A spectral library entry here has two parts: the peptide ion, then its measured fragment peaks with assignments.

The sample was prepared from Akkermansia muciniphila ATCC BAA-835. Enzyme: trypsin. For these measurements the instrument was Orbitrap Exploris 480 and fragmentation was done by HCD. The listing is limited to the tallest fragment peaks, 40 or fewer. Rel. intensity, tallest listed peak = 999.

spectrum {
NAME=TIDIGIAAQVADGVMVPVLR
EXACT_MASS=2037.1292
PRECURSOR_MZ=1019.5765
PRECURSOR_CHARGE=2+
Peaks
484.3242 | 999 y4
1056.5865 | 599 y10
1425.7933 | 495 y14
330.1660 | 410 b3
1354.7521 | 400 y13
870.5218 | 388 y8
1155.6547 | 346 y11
1283.7109 | 322 y12
714.4335 | 260 y6
500.2720 | 247 b5
482.2610 | 239 b5-H2O
985.5482 | 206 y9
1595.8894 | 154 y16
583.3948 | 151 y5
699.4418 | 145
187.1438 | 124 a2
986.5776 | 108
595.3427 | 107 b6-H2O
666.3857 | 102 b7-H2O
175.1188 | 101 y1
571.3079 | 98
215.1387 | 91 b2
399.2241 | 89 int. IDIG
613.3613 | 86 b6
737.4159 | 86 b8-H2O
982.5502 | 79 b10
684.3970 | 77 b7
286.1405 | 77 int. DIG
201.1231 | 75
553.2947 | 75
750.3411 | 75
1058.5652 | 73
1266.6896 | 73 y12-NH3
1119.6406 | 69
387.1897 | 66
369.1755 | 65
883.4915 | 64 b9
642.3501 | 63
755.4356 | 60 b8
624.3378 | 59
}
P(correct): 0.99

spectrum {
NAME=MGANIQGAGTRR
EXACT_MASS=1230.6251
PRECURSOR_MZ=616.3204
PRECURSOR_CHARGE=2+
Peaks
175.1189 | 999 y1
607.8065 | 939 precursor-NH3++
515.2934 | 746
728.3801 | 653 y7-NH3
551.7516 | 623
653.3556 | 604
607.3042 | 568
652.3523 | 564
600.3204 | 539 y6-NH3
599.3571 | 480
598.3769 | 419
262.0854 | 417
698.2934 | 392
374.1495 | 387 b4
838.4707 | 369
969.5139 | 367
1075.5312 | 365
104.0529 | 349 immonium M
303.2142 | 337
234.0903 | 307
606.7919 | 300
745.4086 | 299 y7
697.2886 | 289
129.1022 | 288
1057.5226 | 250 b11
189.0689 | 249 b2
837.4698 | 234
485.2603 | 223
594.3057 | 221
550.7980 | 216 y11++
329.1819 | 212
841.4571 | 209 y8-NH3
487.2265 | 209
260.1067 | 208 b3
459.2390 | 208
572.2833 | 180
101.0709 | 175 immonium Q
522.2894 | 165 y10++
112.0869 | 163 immonium R-NH3
288.1005 | 162
}
P(correct): 0.99